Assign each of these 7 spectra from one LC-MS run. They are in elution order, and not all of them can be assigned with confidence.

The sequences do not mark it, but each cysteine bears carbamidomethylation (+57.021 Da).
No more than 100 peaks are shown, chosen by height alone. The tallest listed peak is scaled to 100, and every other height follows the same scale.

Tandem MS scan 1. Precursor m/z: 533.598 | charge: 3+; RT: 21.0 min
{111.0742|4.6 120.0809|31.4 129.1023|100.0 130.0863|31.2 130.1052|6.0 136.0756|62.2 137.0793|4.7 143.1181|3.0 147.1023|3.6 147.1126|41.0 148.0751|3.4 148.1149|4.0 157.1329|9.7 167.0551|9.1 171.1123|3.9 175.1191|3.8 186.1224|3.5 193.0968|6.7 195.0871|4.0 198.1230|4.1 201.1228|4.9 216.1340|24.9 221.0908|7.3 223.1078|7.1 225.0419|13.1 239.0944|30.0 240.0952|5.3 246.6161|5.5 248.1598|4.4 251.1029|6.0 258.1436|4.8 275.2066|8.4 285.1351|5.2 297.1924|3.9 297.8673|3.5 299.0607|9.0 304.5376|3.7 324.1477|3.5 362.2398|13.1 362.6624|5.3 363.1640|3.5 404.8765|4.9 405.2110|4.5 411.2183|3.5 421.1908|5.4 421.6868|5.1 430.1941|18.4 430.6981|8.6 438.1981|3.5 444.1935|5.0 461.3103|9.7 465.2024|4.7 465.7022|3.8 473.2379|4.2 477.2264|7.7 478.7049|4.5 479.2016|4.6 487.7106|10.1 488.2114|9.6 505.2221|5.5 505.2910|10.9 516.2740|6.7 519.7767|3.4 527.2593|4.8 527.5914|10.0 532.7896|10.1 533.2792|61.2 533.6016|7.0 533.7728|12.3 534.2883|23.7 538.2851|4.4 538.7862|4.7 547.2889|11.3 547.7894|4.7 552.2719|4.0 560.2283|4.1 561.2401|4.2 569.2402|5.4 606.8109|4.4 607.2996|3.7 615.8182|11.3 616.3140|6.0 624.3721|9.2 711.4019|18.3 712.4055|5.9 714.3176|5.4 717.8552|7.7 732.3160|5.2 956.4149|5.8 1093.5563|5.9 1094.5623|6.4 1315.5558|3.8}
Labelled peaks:
147.1126: y1
275.2066: y2
362.2398: y3
461.3103: y4
624.3721: y5
711.4019: y6
1093.5563: y10
547.2889: y10++
615.8182: y11++
717.8552: y13++
221.0908: b2
505.2221: b4
444.1935: b8++
487.7106: b9++
569.2402: b10++
129.1023: y1-H2O
130.0863: y1-NH3
538.2851: y10-H2O++
606.8109: y11-H2O++
607.2996: y11-NH3++
732.3160: b7-H2O
956.4149: b9-H2O
478.7049: b9-H2O++
560.2283: b10-H2O++
193.0968: a2
477.2264: a4
527.2593: precursor-H2O+++
527.5914: precursor-NH3+++
195.0871: HG internal
198.1230: SK-H2O internal
216.1340: SK internal
223.1078: SY-CO internal
251.1029: SY internal
285.1351: FH internal
120.0809: imm(F)
136.0756: imm(Y)
130.1052: y1-H2O iso1
137.0793: imm(Y) iso1
148.1149: y1 iso1
488.2114: b9++ iso1
538.7862: y10-H2O++ iso1
547.7894: y10++ iso1
712.4055: y6 iso1
1094.5623: y10 iso1
Rank 1: YGFHGTSHSYVSKK at M+1
Match confidence: almost certain

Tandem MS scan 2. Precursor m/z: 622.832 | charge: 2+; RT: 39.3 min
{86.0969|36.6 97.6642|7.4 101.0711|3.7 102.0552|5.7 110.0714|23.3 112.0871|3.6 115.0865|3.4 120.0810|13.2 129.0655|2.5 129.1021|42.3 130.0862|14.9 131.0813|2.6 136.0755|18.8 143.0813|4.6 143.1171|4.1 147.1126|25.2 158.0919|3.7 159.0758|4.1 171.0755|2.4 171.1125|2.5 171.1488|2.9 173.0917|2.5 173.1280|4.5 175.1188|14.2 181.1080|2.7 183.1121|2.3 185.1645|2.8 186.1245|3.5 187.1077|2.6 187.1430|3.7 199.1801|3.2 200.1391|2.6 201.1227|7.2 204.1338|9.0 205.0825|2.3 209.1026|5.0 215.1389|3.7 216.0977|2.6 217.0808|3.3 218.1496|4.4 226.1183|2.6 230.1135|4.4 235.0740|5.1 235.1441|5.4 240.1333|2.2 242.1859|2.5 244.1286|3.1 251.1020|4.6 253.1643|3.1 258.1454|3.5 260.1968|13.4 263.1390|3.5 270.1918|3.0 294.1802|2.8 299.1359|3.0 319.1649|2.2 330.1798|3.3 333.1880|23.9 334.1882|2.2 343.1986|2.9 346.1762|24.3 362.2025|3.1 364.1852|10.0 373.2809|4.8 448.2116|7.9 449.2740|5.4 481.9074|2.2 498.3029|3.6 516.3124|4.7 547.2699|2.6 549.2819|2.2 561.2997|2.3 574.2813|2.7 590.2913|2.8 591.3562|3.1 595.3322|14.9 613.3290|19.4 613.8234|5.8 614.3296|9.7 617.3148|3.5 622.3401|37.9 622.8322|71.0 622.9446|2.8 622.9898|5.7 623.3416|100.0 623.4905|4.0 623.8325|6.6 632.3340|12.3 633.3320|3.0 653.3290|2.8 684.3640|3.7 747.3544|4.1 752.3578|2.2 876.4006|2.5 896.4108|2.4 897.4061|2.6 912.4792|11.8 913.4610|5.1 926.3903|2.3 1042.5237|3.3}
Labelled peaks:
175.1188: y1
333.1880: y3
448.2116: y4
561.2997: y5
632.3340: y6
747.3544: y7
876.4006: y8
270.1918: b2
498.3029: b4
613.3290: b5
684.3640: b6
912.4792: b8
158.0919: y1-NH3
253.1643: b2-NH3
622.8322: precursor++
86.0969: imm(L/I)
102.0552: imm(E)
112.0871: imm(R-NH3)
334.1882: y3 iso1
614.3296: b5 iso1
633.3320: y6 iso1
Rank 1: LRVEDAIN[+0.9840]SAR
Match confidence: almost certain

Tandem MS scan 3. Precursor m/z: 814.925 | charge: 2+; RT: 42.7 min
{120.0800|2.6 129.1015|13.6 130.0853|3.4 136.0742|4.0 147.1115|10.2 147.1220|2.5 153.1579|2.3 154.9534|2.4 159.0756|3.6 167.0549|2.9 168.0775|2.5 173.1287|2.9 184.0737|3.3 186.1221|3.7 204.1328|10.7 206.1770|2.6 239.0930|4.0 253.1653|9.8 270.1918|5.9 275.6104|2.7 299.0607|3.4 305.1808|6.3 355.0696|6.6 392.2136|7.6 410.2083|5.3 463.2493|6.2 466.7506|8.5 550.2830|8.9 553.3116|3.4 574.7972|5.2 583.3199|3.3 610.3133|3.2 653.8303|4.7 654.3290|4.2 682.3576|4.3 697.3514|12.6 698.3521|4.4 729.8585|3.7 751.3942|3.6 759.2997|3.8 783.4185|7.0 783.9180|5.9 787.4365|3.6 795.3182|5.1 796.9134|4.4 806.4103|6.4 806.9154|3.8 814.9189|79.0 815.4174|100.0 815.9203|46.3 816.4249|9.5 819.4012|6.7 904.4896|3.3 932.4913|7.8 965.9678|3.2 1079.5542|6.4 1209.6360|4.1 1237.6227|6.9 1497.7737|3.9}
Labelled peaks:
147.1115: y1
204.1328: y2
305.1808: y3
392.2136: y4
463.2493: y5
550.2830: y6
697.3514: y7
270.1918: b2
553.3116: b5
682.3576: b6
819.4012: b7
410.2083: b7++
932.4913: b8
466.7506: b8++
1079.5542: b9
1237.6227: b11
129.1015: y1-H2O
130.0853: y1-NH3
186.1221: y2-H2O
253.1653: b2-NH3
574.7972: b10-H2O++
610.3133: b11-H2O++
653.8303: b12-H2O++
1209.6360: a11
806.4103: precursor-NH3++
814.9189: precursor++
159.0756: SA internal
120.0800: imm(F)
654.3290: b12-H2O++ iso1
698.3521: y7 iso1
806.9154: precursor-NH3++ iso1
815.4174: precursor++ iso1
815.9203: precursor++ iso2
816.4249: precursor++ iso3
Rank 1: IRPGQ[+0.9840]EHIFSASTGK
Match confidence: highly likely

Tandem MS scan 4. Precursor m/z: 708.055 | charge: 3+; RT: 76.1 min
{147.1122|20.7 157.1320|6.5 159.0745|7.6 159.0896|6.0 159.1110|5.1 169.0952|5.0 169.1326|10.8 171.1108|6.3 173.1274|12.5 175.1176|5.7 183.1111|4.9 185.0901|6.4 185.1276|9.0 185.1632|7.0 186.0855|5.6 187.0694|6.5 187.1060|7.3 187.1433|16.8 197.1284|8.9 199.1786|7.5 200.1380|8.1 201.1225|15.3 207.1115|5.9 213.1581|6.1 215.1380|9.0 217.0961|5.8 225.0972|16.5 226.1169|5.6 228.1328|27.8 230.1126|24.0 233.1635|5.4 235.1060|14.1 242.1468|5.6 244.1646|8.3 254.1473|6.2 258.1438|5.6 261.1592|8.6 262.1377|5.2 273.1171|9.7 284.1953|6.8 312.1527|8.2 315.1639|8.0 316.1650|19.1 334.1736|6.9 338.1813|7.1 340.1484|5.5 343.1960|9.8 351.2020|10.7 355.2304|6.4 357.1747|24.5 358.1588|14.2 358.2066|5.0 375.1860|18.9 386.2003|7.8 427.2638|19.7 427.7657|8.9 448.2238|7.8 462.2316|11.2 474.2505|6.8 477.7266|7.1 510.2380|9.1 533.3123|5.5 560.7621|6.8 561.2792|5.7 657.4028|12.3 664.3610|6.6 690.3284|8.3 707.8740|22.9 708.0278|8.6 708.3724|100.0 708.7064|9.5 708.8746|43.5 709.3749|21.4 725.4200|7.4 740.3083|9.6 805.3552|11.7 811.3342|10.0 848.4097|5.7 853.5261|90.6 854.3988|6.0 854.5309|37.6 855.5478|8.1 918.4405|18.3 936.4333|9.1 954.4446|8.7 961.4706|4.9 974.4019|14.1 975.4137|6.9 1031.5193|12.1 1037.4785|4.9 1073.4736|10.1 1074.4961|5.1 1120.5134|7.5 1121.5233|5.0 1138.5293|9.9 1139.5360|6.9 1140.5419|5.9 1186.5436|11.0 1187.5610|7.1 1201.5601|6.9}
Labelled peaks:
147.1122: y1
244.1646: y2
657.4028: y6
853.5261: y8
427.2638: y8++
225.0972: b2
338.1813: b3
740.3083: b7
954.4446: b9
477.7266: b9++
936.4333: b9-H2O
1037.4785: b10-H2O
1138.5293: b11-H2O
258.1438: VTG internal
427.7657: y8++ iso1
854.5309: y8 iso1
1139.5360: b11-H2O iso1
1140.5419: b11-H2O iso2
Rank 1: SHLTEN[+0.9840]GLTTTIPVTGRVPK
Match confidence: more likely than not

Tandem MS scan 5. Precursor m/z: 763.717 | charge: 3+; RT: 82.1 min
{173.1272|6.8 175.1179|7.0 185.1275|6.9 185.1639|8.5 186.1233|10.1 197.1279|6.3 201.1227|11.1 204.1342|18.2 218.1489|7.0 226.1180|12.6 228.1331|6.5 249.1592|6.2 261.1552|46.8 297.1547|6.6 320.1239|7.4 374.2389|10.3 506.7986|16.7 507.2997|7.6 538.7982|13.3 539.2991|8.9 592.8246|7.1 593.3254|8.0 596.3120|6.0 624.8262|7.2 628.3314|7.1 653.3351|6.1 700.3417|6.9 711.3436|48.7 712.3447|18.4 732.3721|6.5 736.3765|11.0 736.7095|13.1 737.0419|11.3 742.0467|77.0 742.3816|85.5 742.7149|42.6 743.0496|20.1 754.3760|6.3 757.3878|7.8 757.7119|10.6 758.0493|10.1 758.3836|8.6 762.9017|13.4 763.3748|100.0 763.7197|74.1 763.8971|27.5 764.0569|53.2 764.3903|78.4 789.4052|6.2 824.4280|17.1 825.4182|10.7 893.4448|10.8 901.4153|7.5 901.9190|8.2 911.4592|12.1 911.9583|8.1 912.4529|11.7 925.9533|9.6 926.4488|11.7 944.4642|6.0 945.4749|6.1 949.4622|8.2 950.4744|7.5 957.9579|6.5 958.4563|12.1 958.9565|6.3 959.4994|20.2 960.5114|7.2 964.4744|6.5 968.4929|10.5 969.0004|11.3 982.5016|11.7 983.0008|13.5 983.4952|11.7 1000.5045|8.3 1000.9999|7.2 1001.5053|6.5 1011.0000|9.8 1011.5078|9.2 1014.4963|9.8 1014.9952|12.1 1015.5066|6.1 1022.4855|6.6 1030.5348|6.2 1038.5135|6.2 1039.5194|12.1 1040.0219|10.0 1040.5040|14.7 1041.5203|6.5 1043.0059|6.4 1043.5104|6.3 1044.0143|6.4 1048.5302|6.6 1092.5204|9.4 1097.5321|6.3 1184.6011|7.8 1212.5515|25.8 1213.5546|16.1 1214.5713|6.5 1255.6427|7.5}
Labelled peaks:
204.1342: y2
261.1552: y3
374.2389: y4
538.7982: y10++
624.8262: y12++
789.4052: y15++
596.3120: b4
711.3436: b5
824.4280: b6
911.4592: b7
1040.5040: b8
1097.5321: b9
1212.5515: b10
901.4153: b15++
957.9579: b16++
1014.4963: b17++
1043.0059: b18++
186.1233: y2-H2O
506.7986: y10-CH4SO++
592.8246: y12-CH4SO++
893.4448: b7-H2O
1022.4855: b8-H2O
742.0467: precursor-CH4SO+++
757.3878: precursor-H2O+++
757.7119: precursor-NH3+++
228.1331: LGG internal
507.2997: y10-CH4SO++ iso1
539.2991: y10++ iso1
593.3254: y12-CH4SO++ iso1
712.3447: b5 iso1
742.3816: precursor-CH4SO+++ iso1
742.7149: precursor-CH4SO+++ iso2
743.0496: precursor-CH4SO+++ iso3
758.0493: precursor-NH3+++ iso1
758.3836: precursor-NH3+++ iso2
901.9190: b15++ iso1
958.4563: b16++ iso1
958.9565: b16++ iso2
1014.9952: b17++ iso1
1043.5104: b18++ iso1
1044.0143: b18++ iso2
1213.5546: b10 iso1
Rank 1: RYIYDLSEGDATM[+15.9949]RNLLGGK at M+1
Match confidence: almost certain

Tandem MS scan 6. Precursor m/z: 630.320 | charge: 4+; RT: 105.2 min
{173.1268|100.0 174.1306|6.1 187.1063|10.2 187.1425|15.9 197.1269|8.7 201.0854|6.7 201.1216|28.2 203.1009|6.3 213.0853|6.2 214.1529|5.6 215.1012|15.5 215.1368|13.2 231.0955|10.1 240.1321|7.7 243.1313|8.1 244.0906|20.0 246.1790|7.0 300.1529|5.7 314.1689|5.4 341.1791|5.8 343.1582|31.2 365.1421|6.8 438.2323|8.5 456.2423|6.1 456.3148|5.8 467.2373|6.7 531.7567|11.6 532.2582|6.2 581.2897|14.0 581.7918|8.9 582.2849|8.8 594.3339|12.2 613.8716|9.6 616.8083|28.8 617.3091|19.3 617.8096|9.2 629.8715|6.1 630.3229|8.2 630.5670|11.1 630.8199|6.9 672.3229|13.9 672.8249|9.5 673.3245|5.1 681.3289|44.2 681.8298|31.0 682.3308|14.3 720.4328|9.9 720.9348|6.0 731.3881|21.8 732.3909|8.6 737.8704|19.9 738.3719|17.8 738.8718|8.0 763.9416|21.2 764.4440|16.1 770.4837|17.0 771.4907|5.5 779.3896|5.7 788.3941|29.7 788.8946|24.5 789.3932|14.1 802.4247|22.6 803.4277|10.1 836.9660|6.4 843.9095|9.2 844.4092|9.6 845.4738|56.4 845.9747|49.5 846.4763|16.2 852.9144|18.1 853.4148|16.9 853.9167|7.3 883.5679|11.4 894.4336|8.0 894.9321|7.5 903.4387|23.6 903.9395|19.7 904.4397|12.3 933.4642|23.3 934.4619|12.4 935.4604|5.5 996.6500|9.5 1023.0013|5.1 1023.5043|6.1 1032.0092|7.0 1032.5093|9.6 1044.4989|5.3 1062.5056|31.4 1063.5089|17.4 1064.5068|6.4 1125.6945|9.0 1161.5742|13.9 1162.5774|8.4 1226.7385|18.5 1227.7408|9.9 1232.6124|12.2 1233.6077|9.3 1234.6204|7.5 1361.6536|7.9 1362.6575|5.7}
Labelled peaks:
438.2323: y4
594.3339: y5
731.3881: y6
802.4247: y7
933.4642: y8
467.2373: y8++
1062.5056: y9
531.7567: y9++
1161.5742: y10
581.2897: y10++
1232.6124: y11
616.8083: y11++
1361.6536: y12
681.3289: y12++
737.8704: y13++
788.3941: y14++
852.9144: y15++
903.4387: y16++
1032.0092: y19++
215.1012: b2
343.1582: b3
456.2423: b4
1044.4989: y9-H2O
672.3229: y12-H2O++
779.3896: y14-H2O++
843.9095: y15-H2O++
894.4336: y16-H2O++
1023.0013: y19-H2O++
582.2849: b6-H2O
187.1063: a2
173.1268: SL-CO internal
187.1425: LT-CO internal
197.1269: LT-H2O internal
201.0854: EA internal
201.1216: SL internal
203.1009: TE-CO internal
213.0853: TE-H2O internal
215.1368: LT internal
231.0955: TE internal
243.1313: LE internal
244.0906: N[+0.9840]Q internal
300.1529: EAV internal
314.1689: LEA internal
174.1306: SL-CO internal iso1
532.2582: y9++ iso1
581.7918: y10++ iso1
617.3091: y11++ iso1
617.8096: y11++ iso2
672.8249: y12-H2O++ iso1
673.3245: y12-H2O++ iso2
681.8298: y12++ iso1
682.3308: y12++ iso2
732.3909: y6 iso1
738.3719: y13++ iso1
738.8718: y13++ iso2
788.8946: y14++ iso1
789.3932: y14++ iso2
803.4277: y7 iso1
844.4092: y15-H2O++ iso1
853.4148: y15++ iso1
853.9167: y15++ iso2
894.9321: y16-H2O++ iso1
903.9395: y16++ iso1
904.4397: y16++ iso2
934.4619: y8 iso1
935.4604: y8 iso2
1023.5043: y19-H2O++ iso1
1032.5093: y19++ iso1
1063.5089: y9 iso1
1064.5068: y9 iso2
1162.5774: y10 iso1
1233.6077: y11 iso1
1234.6204: y11 iso2
1362.6575: y12 iso1
Rank 1: VN[+0.9840]QIGSLTETLEAVEMAHRAGYK
Match confidence: highly likely

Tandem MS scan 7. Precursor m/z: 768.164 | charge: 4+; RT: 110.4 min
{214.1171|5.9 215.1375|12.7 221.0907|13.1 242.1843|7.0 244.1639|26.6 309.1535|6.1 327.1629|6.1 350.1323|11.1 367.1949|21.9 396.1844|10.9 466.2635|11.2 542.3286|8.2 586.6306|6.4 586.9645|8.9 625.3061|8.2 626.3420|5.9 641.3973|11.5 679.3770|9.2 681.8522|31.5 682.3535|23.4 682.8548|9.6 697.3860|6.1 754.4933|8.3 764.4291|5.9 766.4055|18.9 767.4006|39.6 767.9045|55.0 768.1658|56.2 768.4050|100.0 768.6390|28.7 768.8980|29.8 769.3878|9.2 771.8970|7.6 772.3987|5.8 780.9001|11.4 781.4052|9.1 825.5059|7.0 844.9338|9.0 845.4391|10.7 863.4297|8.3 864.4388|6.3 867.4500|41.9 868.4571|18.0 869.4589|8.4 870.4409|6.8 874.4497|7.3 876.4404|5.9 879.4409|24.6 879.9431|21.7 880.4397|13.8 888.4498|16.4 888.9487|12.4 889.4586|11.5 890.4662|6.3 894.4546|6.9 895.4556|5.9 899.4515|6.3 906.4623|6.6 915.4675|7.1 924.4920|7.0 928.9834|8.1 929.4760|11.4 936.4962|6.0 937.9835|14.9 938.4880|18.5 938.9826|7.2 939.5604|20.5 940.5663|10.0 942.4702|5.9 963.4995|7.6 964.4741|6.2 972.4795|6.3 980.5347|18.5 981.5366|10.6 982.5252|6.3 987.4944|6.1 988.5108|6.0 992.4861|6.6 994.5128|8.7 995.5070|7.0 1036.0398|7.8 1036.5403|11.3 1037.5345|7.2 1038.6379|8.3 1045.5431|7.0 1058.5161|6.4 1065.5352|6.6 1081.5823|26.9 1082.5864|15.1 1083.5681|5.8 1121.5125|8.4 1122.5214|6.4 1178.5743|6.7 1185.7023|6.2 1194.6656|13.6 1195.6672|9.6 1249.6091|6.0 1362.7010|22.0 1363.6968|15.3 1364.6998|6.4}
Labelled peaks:
367.1949: y3
466.2635: y4
679.3770: y6
766.4055: y7
867.4500: y8
980.5347: y9
1081.5823: y10
1194.6656: y11
242.1843: b2
1178.5743: b9
1249.6091: b10
625.3061: b10++
1362.7010: b11
681.8522: b11++
780.9001: b13++
844.9338: b14++
888.4498: b15++
937.9835: b16++
994.5128: b17++
963.4995: y9-NH3
1045.5431: b8-H2O
771.8970: b13-H2O++
879.4409: b15-H2O++
928.9834: b16-H2O++
929.4760: b16-NH3++
1036.0398: b18-H2O++
1036.5403: b18-NH3++
767.9045: precursor++++
214.1171: NV internal
215.1375: LT internal
221.0907: YG internal
309.1535: PTQ-H2O internal
327.1629: PTQ internal
682.3535: b11++ iso1
682.8548: b11++ iso2
772.3987: b13-H2O++ iso1
781.4052: b13++ iso1
845.4391: b14++ iso1
868.4571: y8 iso1
869.4589: y8 iso2
879.9431: b15-H2O++ iso1
880.4397: b15-H2O++ iso2
888.9487: b15++ iso1
938.4880: b16++ iso1
938.9826: b16++ iso2
981.5366: y9 iso1
1082.5864: y10 iso1
1195.6672: y11 iso1
1363.6968: b11 iso1
1364.6998: b11 iso2
Rank 1: IKEQ[+0.9840]PFYRDAIPTQSVLTITSNVVYGK at M+1
Match confidence: highly likely

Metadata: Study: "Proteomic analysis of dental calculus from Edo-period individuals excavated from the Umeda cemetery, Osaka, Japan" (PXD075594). Sample conditions: organism: Homo sapiens; material: dental calculus (archaeological). Protease used: trypsin. Acquisition: HCD on Q Exactive Plus.